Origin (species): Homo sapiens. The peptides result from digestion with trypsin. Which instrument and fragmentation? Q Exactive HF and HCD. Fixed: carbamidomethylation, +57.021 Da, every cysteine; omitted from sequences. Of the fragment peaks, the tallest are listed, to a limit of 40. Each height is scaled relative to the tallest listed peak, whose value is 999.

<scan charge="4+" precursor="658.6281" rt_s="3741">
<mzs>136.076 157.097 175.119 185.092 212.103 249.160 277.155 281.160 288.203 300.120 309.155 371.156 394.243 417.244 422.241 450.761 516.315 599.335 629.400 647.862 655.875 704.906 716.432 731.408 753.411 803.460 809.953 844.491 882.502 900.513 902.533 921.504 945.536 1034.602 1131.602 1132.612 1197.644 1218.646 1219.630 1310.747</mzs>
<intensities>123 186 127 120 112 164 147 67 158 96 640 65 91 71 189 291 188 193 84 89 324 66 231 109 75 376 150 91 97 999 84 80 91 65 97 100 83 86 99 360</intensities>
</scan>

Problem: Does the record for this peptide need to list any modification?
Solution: No, there is none to report.

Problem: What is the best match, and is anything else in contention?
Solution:
1. LYISKNHLVEIPPNLPSSLVELR, 99%

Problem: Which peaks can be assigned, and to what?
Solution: 136.08 = immonium Y, 157.10 = int PS-CO, 175.12 = y1, 185.09 = int PS, 212.10 = int PN, 249.16 = a2, 277.16 = b2, 288.20 = y2, 309.16 = int PPN, 417.24 = y3, 422.24 = int IPPN, 450.76 = y8++, 516.32 = y4, 599.34 = b10++, 629.40 = y5, 655.88 = b11++, 716.43 = y6, 803.46 = y7, 809.95 = b14++, 882.50 = y8-H2O, 900.51 = y8, 1310.75 = b11

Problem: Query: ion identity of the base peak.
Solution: The identity of the m/z 900.513 peak is y8: the last 8 residues (PSSLVELR), charge 1+.

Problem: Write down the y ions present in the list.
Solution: y1, y2, y3, y4, y5, y6, y7 and y8.

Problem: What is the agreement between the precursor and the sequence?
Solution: By calculation the m/z is 658.6272, which means an error of +1.4 ppm.